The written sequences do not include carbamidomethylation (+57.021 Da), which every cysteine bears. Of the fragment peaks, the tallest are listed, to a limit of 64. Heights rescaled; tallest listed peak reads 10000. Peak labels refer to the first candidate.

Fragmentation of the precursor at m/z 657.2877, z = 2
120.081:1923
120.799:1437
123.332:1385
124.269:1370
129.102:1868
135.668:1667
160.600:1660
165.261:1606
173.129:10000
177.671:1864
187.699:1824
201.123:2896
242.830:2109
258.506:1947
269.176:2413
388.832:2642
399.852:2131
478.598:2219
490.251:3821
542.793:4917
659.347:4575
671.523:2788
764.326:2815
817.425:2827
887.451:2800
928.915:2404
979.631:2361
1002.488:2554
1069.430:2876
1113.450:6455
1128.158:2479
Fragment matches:
y10: 1113.450
b2: 201.123
y1-H2O: 129.102
a2: 173.129
imm F: 120.081
Candidates, best first:
1. SIGCDDFLGSDK - possible
Observed mass: 1312.561 Da

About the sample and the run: Cleaved with trypsin. What were the spectra measured on? Orbitrap Fusion Lumos.